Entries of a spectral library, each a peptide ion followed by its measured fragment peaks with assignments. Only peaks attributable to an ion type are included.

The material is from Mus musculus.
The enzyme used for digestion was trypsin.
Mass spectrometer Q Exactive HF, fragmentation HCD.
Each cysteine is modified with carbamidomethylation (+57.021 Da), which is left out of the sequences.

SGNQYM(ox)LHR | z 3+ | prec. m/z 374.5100
145.061  42 "b2"
175.119  100 "y1"
286.653  17 "y4++"
312.178  57 "y2"
368.185  16 "y5++"
423.701  29 "y6-NH3++"
425.263  64 "y3"
508.300  75 "y4-CH4SO"
572.298  38 "y4"
671.363  54 "y5-CH4SO"
735.362  27 "y5"
P(correct): 0.99

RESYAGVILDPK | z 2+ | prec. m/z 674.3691
147.113  12 "y1"
226.155  13 "y2-H2O"
244.166  93 "y2"
664.304  3 "b6"
763.374  10 "b7"
848.464  3 "a8"
876.455  7 "b8"
961.550  5 "a9"
989.542  5 "b9"
1087.552  5 "b10-NH3"
1104.570  100 "b10"
P(correct): 0.99